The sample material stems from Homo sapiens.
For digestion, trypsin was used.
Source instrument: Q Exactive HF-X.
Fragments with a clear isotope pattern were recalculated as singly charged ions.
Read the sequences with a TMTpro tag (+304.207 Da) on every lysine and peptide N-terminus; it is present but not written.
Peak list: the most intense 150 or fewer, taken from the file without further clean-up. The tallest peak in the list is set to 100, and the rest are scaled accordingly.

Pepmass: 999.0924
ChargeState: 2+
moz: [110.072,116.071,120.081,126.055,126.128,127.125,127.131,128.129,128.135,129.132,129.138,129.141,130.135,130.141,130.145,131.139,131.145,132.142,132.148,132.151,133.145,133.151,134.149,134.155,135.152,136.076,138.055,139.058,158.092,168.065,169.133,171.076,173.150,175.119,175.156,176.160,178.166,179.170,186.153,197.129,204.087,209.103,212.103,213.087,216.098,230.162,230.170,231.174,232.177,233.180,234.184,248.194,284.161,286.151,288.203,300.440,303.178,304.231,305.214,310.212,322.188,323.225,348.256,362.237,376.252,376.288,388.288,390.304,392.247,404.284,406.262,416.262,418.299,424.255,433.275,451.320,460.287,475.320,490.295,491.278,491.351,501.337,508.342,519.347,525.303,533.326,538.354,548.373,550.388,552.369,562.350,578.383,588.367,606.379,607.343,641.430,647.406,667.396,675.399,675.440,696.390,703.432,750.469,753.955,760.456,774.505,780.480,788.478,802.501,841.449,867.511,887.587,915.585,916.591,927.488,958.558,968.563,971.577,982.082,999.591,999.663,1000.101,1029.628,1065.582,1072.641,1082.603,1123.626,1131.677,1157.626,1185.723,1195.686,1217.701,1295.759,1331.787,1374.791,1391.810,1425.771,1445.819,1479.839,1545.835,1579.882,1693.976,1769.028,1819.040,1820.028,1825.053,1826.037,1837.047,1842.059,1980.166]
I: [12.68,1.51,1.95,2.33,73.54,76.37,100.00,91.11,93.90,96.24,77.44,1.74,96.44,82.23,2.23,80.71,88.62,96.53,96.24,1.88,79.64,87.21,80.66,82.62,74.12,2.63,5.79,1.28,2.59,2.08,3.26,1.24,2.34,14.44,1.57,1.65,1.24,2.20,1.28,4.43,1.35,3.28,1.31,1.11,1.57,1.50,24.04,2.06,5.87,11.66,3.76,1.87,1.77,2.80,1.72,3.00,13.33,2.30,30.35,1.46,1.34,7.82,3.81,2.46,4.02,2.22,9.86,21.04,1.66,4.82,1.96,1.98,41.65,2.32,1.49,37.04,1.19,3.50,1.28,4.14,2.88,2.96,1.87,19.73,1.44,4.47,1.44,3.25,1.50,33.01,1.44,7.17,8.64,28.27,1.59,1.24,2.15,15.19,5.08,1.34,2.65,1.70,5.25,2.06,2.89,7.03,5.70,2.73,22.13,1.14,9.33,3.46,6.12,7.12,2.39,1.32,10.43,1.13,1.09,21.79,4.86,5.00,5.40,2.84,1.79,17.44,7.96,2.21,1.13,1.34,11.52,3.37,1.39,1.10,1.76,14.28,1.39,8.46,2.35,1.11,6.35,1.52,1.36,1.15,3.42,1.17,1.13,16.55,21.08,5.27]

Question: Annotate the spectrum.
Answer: 451.320 y1, 552.369 y2, 667.396 y3, 780.480 y4, 867.511 y5, 968.563 y6, 1082.603 y7, 1195.686 y8, 1391.810 y10, 1579.882 y12, 418.299 b1, 519.347 b2, 606.379 b3, 703.432 b4, 802.501 b5, 915.585 b6, 1029.628 b7, 1217.701 b9, 1445.819 b11, 1065.582 y7-NH3, 1374.791 y10-NH3, 501.337 b2-H2O, 588.367 b3-H2O, 390.304 a1, 491.351 a2, 578.383 a3, 675.440 a4, 774.505 a5, 887.587 a6, 169.133 int PV-CO, 197.129 int PV, 216.098 int NT, 284.161 int SPV, 310.212 int PVI, 424.255 int PVIN, 525.303 int PVINT, 305.214 whole tag, 126.128 reporter, 127.125 reporter, 127.131 reporter, 128.129 reporter, 128.135 reporter, 129.132 reporter, 129.138 reporter, 129.141 reporter, 130.135 reporter, 130.141 reporter, 130.145 reporter, 131.139 reporter, 131.145 reporter, 132.142 reporter, 132.148 reporter, 132.151 reporter, 133.145 reporter, 133.151 reporter, 134.149 reporter, 134.155 reporter, 135.152 reporter, 916.591 b6 isotope

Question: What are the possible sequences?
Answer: LTSPVINTSLDTK
Reliability: high, 99%

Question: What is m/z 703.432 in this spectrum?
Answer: You are looking at b4 at m/z 703.432, which corresponds to the first 4 residues (LTSP), charge 1+.

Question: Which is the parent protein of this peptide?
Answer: Ankyrin repeat domain-containing protein 13A (ANKRD13A, Q8IZ07), residues 227 to 239.

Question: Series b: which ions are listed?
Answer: b1, b2, b3, b4, b5, b6, b7, b9 and b11.

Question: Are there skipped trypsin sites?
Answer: Missed sites: 0.